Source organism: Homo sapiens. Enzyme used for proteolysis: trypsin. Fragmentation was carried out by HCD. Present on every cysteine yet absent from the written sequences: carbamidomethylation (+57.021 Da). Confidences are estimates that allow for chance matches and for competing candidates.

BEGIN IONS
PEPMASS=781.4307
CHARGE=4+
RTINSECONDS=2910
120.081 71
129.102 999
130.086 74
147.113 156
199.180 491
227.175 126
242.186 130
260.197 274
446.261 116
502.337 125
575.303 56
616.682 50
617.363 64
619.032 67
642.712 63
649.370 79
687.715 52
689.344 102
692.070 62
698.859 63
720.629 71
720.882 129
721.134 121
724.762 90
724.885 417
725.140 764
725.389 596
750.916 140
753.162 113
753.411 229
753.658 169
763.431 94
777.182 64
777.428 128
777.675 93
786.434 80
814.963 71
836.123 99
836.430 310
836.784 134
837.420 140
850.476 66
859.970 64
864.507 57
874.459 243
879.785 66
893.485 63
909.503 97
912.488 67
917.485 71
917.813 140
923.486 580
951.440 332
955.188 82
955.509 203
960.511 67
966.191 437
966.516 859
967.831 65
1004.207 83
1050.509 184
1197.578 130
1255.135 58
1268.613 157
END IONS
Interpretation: LLKFDQLNIQRTQKKAFVDFNEGEIK 99%
PTMs: none; Molecular formula: C142H228N38O41; Theoretical neutral mass: 3121.6924 Da; Error: +0.4 ppm; Share of listed intensity explained: 70%; Bonds covered: 16 of 25; Protein: Inositol polyphosphate 5-phosphatase OCRL (OCRL, Q01968); Taxon: Homo sapiens; Observed mass: 3121.694 Da; Residues whose order the peaks leave open: Q6-Q10, R11-K14, D19-F20, G23-E24
Labelled peaks: 147.11: y1, 260.20: y2, 446.26: y4, 575.30: y5, 689.34: y6, 951.44: y8, 1050.51: y9, 1197.58: y10, 1268.61: y11, 698.86: y12(2+), 955.51: y16(2+), 836.12: y21(3+), 874.46: y22(3+), 923.49: y23(3+), 966.19: y24(3+), 724.89: y24(4+), 753.16: y25(4+), 227.18: b2, 502.34: b4, 617.36: b5, 619.03: b15(3+), 642.71: b16(3+), 724.76: b18(3+), 129.10: y1-H2O, 130.09: y1-NH3, 242.19: y2-H2O, 199.18: a2, 777.18: precursor-NH3(4+), 120.08: Imm-F, 725.14: y24(4+) 13C, 725.39: y24(4+) 13C2, 753.41: y25(4+) 13C, 753.66: y25(4+) 13C2, 777.43: precursor-NH3(4+) 13C, 777.68: precursor-NH3(4+) 13C2